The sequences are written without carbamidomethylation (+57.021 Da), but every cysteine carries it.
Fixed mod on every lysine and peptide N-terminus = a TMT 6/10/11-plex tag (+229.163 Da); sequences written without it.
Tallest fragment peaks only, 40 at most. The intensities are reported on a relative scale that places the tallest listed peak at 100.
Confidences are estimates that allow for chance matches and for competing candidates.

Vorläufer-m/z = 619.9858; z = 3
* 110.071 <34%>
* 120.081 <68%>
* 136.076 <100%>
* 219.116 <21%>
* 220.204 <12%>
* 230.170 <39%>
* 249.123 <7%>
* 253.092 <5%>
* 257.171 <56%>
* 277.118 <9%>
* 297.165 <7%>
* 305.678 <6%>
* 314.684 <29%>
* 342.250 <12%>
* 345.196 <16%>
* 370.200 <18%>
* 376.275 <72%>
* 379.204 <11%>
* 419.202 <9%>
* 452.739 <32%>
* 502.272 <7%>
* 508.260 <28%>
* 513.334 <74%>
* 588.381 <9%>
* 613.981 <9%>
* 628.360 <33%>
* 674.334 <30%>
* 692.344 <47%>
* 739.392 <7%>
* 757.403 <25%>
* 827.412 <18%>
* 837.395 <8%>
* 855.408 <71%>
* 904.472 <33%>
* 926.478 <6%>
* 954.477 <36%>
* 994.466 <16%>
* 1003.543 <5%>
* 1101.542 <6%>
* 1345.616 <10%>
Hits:
  DYPSYVFEDHK | 99%
Molecular formula: C81[13C]8H126N16[15N]2O25 | Calculated monoisotopic mass: 1856.9351 Da | Precursor error: +0.3 ppm | Intensity explained: 92% | Species: Oceanidesulfovibrio marinus | Residues whose order the peaks leave open: P3-S4
Peak assignments:
110.071: H immonium
120.081: F immonium
136.076: Y immonium
230.170: tag ion
249.123: internal FE-CO
253.092: internal DH
257.171: y2^2+
277.118: internal FE
305.678: y3-H2O^2+
314.684: y3^2+
345.196: b1
370.200: y4-H2O^2+
376.275: y1
379.204: y4^2+
452.739: y5^2+
502.272: y6^2+
508.260: b2
513.334: y2
613.981: parent-H2O^3+
628.360: y3
674.334: b4-H2O
692.344: b4
739.392: y4-H2O
757.403: y4
827.412: a5
837.395: b5-H2O
855.408: b5
904.472: y5
926.478: a6
954.477: b6
1003.543: y6
1101.542: b7
1345.616: b9

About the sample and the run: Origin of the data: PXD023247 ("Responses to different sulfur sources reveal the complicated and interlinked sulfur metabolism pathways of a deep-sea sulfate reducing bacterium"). The sample originates from Oceanidesulfovibrio marinus. Conditions of this sample: run type: fraction series; strain: CS1; material: cells. The proteins were cleaved with trypsin. Note that the data were acquired on Q Exactive Plus with HCD fragmentation.